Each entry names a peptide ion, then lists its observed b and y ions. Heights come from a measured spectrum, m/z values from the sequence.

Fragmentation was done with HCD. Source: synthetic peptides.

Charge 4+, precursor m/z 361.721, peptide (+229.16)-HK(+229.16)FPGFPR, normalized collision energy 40
136.589,2 (y2 2+) / 175.119,68 (y1) / 184.118,65 (b1 2+) / 210.124,2 (y3 2+)
272.172,56 (y2) / 287.161,8 (y5 2+) / 362.747,100 (b2 2+) / 367.229,58 (b1)
419.240,12 (y3) / 436.281,17 (b3 2+) / 476.262,74 (y4) / 484.808,1 (b4 2+)
513.318,3 (b5 2+) / 573.314,46 (y5)

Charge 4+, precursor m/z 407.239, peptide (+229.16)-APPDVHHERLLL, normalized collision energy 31
132.102,2 (y1) / 245.186,1 (y2) / 301.207,100 (b1) / 390.740,6 (y6 2+)
398.260,7 (b2) / 423.561,4 (b9 3+) / 459.269,15 (y7 2+) / 461.256,1 (b10 3+)
508.804,8 (y8 2+) / 514.371,3 (y4) / 566.317,14 (y9 2+) / 610.340,6 (b4)
614.844,19 (y10 2+) / 643.414,7 (y5) / 780.473,21 (y6) / 917.532,4 (y7)

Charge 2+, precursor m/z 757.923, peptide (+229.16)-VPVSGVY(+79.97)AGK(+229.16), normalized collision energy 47
329.239,100 (b1) / 376.276,48 (y1) / 426.291,12 (b2) / 433.297,52 (y2)
504.334,41 (y3) / 525.360,10 (b3) / 612.392,4 (b4) / 669.413,8 (b5)
747.364,18 (y4) / 768.482,4 (b6) / 846.432,5 (y5) / 903.454,6 (y6)
990.486,7 (y7) / 1186.607,3 (y9)

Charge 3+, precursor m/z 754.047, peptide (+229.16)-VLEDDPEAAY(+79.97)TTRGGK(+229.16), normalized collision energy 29
323.714,1 (y4 2+) / 329.239,8 (b1) / 374.237,2 (y5 2+) / 376.276,1 (y1)
424.761,1 (y6 2+) / 442.323,4 (b2) / 490.319,5 (y3) / 571.365,2 (b3)
581.795,1 (y8 2+) / 617.313,8 (y9 2+) / 686.392,10 (b4) / 730.361,100 (y11 2+)
787.874,11 (y12 2+) / 801.419,42 (b5) / 845.388,3 (y13 2+) / 885.911,1 (b13 2+)
909.909,2 (y14 2+) / 966.451,5 (y15 2+) / 1027.515,2 (b7)

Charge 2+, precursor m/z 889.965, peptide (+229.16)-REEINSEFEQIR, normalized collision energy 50
175.119,100 (y1) / 288.203,11 (y2) / 386.271,23 (b1) / 416.262,21 (y3)
479.761,11 (b6 2+) / 515.314,8 (b2) / 544.283,16 (b7 2+) / 545.304,5 (y4)
644.357,24 (b3) / 692.373,10 (y5) / 757.441,7 (b4) / 821.415,2 (y6)
871.484,11 (b5) / 908.447,5 (y7) / 958.516,5 (b6) / 1087.558,10 (b7)

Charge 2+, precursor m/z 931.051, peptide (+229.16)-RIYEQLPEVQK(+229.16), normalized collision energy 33
376.276,83 (y1) / 386.271,37 (b1) / 499.355,8 (b2) / 504.334,42 (y2)
565.332,4 (b7 2+) / 603.403,50 (y3) / 629.853,9 (b8 2+) / 662.419,6 (b3)
679.388,5 (b9 2+) / 732.445,5 (y4) / 743.417,11 (b10 2+) / 791.461,48 (b4)
829.498,100 (y5) / 919.520,24 (b5) / 942.582,22 (y6) / 1032.604,36 (b6)
1070.641,27 (y7) / 1199.683,4 (y8) / 1258.699,36 (b8) / 1357.768,18 (b9)
1362.747,8 (y9) / 1475.831,13 (y10) / 1485.826,16 (b10)

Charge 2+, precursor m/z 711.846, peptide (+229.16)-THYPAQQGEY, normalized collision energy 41
182.081,11 (y1) / 331.218,25 (b1) / 400.219,15 (b5 2+) / 464.248,7 (b6 2+)
468.277,100 (b2) / 528.277,1 (b7 2+) / 631.340,87 (b3) / 728.393,6 (b4)
799.430,18 (b5) / 927.489,7 (b6)

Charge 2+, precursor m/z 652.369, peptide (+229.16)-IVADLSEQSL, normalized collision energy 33
132.102,19 (y1) / 219.134,51 (y2) / 343.254,14 (b1) / 347.193,11 (y3)
442.323,19 (b2) / 513.360,19 (b3) / 628.387,100 (b4) / 741.471,79 (b5)
828.503,63 (b6) / 957.545,51 (b7) / 1085.604,16 (b8)

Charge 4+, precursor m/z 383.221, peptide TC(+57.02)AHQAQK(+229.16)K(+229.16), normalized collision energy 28
235.594,1 (b4 2+) / 262.086,4 (b2) / 299.624,4 (b5 2+) / 333.123,1 (b3)
367.270,29 (y2 2+) / 376.276,25 (y1) / 399.920,45 (y6 3+) / 423.599,15 (y7 3+)
431.300,41 (y3 2+) / 466.818,87 (y4 2+) / 470.182,3 (b4) / 476.943,38 (y8 3+)
530.848,100 (y5 2+) / 599.377,20 (y6 2+)

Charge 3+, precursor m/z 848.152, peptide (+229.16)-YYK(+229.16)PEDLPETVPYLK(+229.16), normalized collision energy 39
375.242,4 (y4 2+) / 376.276,24 (y1) / 393.234,7 (b1) / 457.281,8 (b3 2+)
489.360,23 (y2) / 556.297,5 (b2) / 570.329,7 (b5 2+) / 627.842,100 (b6 2+)
652.423,12 (y3) / 684.384,24 (b7 2+) / 732.911,4 (b8 2+) / 749.476,76 (y4)
797.432,16 (b9 2+) / 847.956,11 (b10 2+) / 897.490,3 (b11 2+) / 913.555,7 (b3)
949.592,4 (y6) / 1078.635,2 (y7) / 1139.650,2 (b5) / 1175.687,6 (y8)
1254.677,12 (b6) / 1288.771,2 (y9) / 1367.761,3 (b7)

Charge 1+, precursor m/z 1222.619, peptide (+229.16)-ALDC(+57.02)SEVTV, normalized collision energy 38
301.207,71 (b1) / 414.291,33 (b2) / 529.318,100 (b3) / 689.349,29 (b4)
776.381,33 (b5) / 905.424,68 (b6) / 1004.492,10 (b7)

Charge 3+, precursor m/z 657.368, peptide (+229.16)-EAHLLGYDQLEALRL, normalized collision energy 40
284.158,80 (b3 2+) / 288.203,5 (y2) / 340.700,18 (b4 2+) / 359.213,15 (b1)
397.242,3 (b5 2+) / 401.287,3 (y3) / 425.753,7 (b6 2+) / 430.250,65 (b2)
472.324,13 (y4) / 564.798,6 (b8 2+) / 567.309,100 (b3) / 601.367,20 (y5)
628.827,1 (b9 2+) / 680.393,12 (b4) / 714.451,9 (y6) / 793.477,3 (b5)
842.509,13 (y7) / 850.498,2 (b6) / 957.536,7 (y8) / 1120.600,3 (y9)
1177.621,13 (y10) / 1290.705,3 (y11)